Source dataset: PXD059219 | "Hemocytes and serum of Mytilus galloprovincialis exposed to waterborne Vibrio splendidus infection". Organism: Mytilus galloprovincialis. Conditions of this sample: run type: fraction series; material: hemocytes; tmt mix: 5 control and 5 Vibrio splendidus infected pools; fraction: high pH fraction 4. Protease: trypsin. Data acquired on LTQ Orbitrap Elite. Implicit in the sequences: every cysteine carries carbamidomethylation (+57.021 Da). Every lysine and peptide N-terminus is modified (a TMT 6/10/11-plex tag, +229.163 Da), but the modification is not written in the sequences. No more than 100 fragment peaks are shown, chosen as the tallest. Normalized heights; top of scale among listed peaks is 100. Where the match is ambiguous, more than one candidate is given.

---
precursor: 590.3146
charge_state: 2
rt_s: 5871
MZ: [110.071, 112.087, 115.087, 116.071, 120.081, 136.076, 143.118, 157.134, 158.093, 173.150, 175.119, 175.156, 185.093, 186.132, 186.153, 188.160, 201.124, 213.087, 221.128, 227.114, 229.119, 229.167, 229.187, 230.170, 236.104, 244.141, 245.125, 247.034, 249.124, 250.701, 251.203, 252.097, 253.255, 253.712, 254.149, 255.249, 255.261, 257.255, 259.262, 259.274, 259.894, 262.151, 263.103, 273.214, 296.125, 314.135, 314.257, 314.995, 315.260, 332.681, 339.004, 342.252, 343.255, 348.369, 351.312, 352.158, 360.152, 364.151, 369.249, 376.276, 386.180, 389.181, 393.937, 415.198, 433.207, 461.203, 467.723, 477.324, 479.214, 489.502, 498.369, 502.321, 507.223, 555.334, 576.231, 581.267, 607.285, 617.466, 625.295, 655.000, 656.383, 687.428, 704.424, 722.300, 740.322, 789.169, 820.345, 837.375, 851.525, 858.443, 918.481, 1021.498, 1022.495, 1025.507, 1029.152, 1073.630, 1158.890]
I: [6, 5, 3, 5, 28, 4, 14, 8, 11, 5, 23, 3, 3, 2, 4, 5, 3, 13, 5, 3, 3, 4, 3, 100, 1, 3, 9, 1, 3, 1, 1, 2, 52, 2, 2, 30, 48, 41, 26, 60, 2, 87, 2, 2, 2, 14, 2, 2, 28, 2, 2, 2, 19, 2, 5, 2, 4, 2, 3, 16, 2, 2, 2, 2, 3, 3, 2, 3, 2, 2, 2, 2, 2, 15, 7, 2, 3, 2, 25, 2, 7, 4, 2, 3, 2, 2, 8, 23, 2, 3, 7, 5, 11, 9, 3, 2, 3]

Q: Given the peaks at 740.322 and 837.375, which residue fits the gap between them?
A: The residue mass of proline (P) is 97.053, which matches the gap of 97.053.

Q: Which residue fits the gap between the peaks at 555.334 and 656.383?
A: Gap 101.049: threonine (T), residue mass 101.048.

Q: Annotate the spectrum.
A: y1 = 175.119; y2 = 262.151; y5 = 625.295; y6 = 740.322; y7 = 837.375; b1 = 343.255; b3 = 555.334; b4 = 656.383; b6 = 918.481; y1-NH3 = 158.093; y2-H2O = 244.141; y2-NH3 = 245.125; y3-NH3 = 360.152; y4-NH3 = 507.223; y5-H2O = 607.285; y7-NH3 = 820.345; a1 = 315.260; int PDT-H2O = 296.125; int PDT = 314.135; int DTF = 364.151; int PDTF = 461.203; int PDTFD = 576.231; imm. R-NH3 = 112.087; imm. F = 120.081; cleaved tag = 230.170

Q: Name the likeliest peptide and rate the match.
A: {"LPDTFDSR": "near certain"}

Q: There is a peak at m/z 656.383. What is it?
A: Identity of m/z 656.383: b4 - the first 4 residues (LPDT), charge 1+.

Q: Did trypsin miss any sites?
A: The peptide contains none.